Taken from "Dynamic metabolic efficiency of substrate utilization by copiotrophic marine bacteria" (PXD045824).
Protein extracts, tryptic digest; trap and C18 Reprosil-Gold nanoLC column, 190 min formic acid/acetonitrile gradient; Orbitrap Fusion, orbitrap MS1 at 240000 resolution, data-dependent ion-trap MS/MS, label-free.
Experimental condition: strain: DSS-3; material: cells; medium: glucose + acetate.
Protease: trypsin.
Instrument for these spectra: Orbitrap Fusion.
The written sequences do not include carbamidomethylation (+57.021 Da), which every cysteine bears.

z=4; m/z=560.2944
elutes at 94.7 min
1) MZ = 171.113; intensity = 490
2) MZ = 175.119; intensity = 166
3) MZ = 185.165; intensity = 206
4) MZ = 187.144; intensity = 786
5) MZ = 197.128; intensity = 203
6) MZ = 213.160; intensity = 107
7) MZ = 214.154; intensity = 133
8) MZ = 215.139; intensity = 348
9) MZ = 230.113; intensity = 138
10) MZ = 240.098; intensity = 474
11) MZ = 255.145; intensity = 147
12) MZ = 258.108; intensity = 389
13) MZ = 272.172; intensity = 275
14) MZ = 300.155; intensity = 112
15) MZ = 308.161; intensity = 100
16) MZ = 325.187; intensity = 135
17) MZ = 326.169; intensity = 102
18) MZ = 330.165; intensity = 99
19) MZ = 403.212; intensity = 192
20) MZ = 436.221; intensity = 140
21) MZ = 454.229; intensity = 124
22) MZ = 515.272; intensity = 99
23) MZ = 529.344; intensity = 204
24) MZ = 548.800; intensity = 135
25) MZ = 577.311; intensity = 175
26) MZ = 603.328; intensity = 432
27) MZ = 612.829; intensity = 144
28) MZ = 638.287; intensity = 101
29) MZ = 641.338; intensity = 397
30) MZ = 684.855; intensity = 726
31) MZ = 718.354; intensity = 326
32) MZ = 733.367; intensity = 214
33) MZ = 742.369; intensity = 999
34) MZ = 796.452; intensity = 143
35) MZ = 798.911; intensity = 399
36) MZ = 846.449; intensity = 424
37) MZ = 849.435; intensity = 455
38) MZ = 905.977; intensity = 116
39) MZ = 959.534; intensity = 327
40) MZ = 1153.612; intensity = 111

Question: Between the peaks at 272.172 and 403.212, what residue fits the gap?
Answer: The gap is 131.040, which matches methionine (M), residue mass 131.040.

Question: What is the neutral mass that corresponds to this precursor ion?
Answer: Subtract 1.00728 from the m/z and multiply the result by 4: 2237.148 Da.

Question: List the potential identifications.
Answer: GIEQITLDSGAGHLKDSIMPR (confident)

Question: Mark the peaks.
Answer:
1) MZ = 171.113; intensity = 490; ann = b2
2) MZ = 175.119; intensity = 166; ann = y1
3) MZ = 185.165; intensity = 206; ann = ?
4) MZ = 187.144; intensity = 786; ann = int IT-CO
5) MZ = 197.128; intensity = 203; ann = int IT-H2O
6) MZ = 213.160; intensity = 107; ann = ?
7) MZ = 214.154; intensity = 133; ann = ?
8) MZ = 215.139; intensity = 348; ann = int IT
9) MZ = 230.113; intensity = 138; ann = int EQ-CO
10) MZ = 240.098; intensity = 474; ann = int EQ-H2O
11) MZ = 255.145; intensity = 147; ann = y2-NH3
12) MZ = 258.108; intensity = 389; ann = int EQ
13) MZ = 272.172; intensity = 275; ann = y2
14) MZ = 300.155; intensity = 112; ann = b3
15) MZ = 308.161; intensity = 100; ann = ?
16) MZ = 325.187; intensity = 135; ann = ?
17) MZ = 326.169; intensity = 102; ann = ?
18) MZ = 330.165; intensity = 99; ann = int TLD
19) MZ = 403.212; intensity = 192; ann = y3
20) MZ = 436.221; intensity = 140; ann = ?
21) MZ = 454.229; intensity = 124; ann = ?
22) MZ = 515.272; intensity = 99; ann = ?
23) MZ = 529.344; intensity = 204; ann = ?
24) MZ = 548.800; intensity = 135; ann = y9 2+
25) MZ = 577.311; intensity = 175; ann = y10 2+
26) MZ = 603.328; intensity = 432; ann = y5
27) MZ = 612.829; intensity = 144; ann = y11 2+
28) MZ = 638.287; intensity = 101; ann = ?
29) MZ = 641.338; intensity = 397; ann = y12 2+
30) MZ = 684.855; intensity = 726; ann = y13 2+
31) MZ = 718.354; intensity = 326; ann = y6
32) MZ = 733.367; intensity = 214; ann = y14-H2O 2+
33) MZ = 742.369; intensity = 999; ann = y14 2+
34) MZ = 796.452; intensity = 143; ann = ?
35) MZ = 798.911; intensity = 399; ann = y15 2+
36) MZ = 846.449; intensity = 424; ann = y7
37) MZ = 849.435; intensity = 455; ann = y16 2+
38) MZ = 905.977; intensity = 116; ann = y17 2+
39) MZ = 959.534; intensity = 327; ann = y8
40) MZ = 1153.612; intensity = 111; ann = y10

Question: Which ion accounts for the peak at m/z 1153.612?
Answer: Peak at m/z 1153.612, assigned y10: the last 10 residues (GHLKDSIMPR), charge 1+.

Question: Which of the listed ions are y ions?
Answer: y1, y2, y3, y5, y6, y7, y8, y9, y10, y11, y12, y13, y14, y15, y16 and y17.

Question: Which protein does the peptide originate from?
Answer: Argininosuccinate synthase (argG, Q5LWG3, Ruegeria pomeroyi), residues 292 to 312.